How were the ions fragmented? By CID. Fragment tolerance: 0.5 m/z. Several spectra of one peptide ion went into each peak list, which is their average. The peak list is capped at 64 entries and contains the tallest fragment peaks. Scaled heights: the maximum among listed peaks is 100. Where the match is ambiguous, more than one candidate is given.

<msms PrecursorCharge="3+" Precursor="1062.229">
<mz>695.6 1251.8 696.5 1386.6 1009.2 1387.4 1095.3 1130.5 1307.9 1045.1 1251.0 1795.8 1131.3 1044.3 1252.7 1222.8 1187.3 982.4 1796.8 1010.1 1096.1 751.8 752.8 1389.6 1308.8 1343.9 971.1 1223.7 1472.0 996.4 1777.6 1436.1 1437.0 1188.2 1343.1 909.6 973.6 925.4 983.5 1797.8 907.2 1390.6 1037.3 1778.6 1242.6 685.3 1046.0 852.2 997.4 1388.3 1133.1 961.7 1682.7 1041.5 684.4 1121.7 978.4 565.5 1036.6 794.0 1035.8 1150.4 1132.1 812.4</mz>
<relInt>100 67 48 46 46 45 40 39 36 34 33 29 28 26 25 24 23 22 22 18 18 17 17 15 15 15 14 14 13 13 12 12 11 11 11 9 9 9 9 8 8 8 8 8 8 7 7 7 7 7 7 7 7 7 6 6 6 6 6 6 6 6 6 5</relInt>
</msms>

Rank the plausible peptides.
{"ELAVSAIGAIATAAQDSLLPYFPTVMEHIR": "near certain"}

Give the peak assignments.
* 695.6 = y(11)++
* 1386.6 = y(26)++
* 1009.2 = y(17)++
* 1095.3 = y(19)++
* 1130.5 = y(20)++
* 1307.9 = y(24)++
* 1251.0 = y(23)++ or b(25)++
* 1795.8 = b(19)+
* 1044.3 = y(18)++
* 1222.8 = y(22)++
* 1187.3 = y(21)++
* 982.4 = y(8)+
* 1796.8 = b(19)+ isotope
* 751.8 = y(12)++
* 1389.6 = y(11)+
* 1472.0 = y(28)++
* 996.4 = b(11)+
* 1436.1 = y(27)++
* 1343.1 = y(25)++
* 909.6 = y(15)++
* 973.6 = y(16)++
* 925.4 = b(10)+
* 983.5 = y(8)+ isotope
* 1390.6 = y(11)+ isotope
* 685.3 = y(5)+
* 852.2 = y(14)++
* 997.4 = b(11)+ isotope
* 1682.7 = b(18)+
* 1121.7 = y(20)-H2O++
* 978.4 = b(11)-H2O+
* 565.5 = y(9)++
* 812.4 = b(9)+

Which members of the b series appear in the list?
b9, b10, b11, b18 and b19.